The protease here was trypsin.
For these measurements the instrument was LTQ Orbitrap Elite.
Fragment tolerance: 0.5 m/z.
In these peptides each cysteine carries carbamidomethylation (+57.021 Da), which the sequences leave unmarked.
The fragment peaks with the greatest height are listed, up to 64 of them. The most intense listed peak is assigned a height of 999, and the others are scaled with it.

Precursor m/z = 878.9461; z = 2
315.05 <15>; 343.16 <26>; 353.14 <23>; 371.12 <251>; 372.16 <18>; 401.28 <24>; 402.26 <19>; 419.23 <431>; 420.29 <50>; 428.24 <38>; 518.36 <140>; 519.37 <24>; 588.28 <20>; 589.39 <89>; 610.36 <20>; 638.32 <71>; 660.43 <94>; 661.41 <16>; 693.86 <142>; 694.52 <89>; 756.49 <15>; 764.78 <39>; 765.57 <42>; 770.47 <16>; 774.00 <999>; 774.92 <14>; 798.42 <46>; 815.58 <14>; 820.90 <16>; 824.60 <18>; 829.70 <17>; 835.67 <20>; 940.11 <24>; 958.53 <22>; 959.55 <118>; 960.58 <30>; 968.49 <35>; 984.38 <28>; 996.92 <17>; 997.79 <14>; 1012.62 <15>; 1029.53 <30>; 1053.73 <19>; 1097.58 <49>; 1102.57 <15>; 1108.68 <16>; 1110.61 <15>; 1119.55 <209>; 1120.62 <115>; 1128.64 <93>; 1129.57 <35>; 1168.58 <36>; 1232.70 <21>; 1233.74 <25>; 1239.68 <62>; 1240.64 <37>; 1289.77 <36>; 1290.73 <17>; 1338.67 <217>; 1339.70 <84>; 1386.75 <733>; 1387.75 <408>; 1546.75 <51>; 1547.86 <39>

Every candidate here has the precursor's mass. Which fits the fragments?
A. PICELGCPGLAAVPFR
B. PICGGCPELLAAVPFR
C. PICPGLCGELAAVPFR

C. Number of matched b and y ions: 14 for A, 15 for B and 20 for C.

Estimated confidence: 0.99
What each peak is:
mz,ion
343.16,a3
353.14,b3-H2O
371.12,b3
372.16,b3+i
401.28,y3-H2O
419.23,y3
420.29,y3+i
518.36,y4
519.37,y4+i
589.39,y5
610.36,a6
638.32,b6
660.43,y6
661.41,y6+i
693.86,y13²⁺
774.00,y14²⁺
798.42,b7
959.55,y9
960.58,y9+i
984.38,b9
1097.58,b10
1119.55,y10
1120.62,y10+i
1168.58,b11
1232.70,y11
1239.68,b12
1240.64,b12+i
1289.77,y12
1290.73,y12+i
1338.67,b13
1339.70,b13+i
1386.75,y13
1387.75,y13+i
1546.75,y14
1547.86,y14+i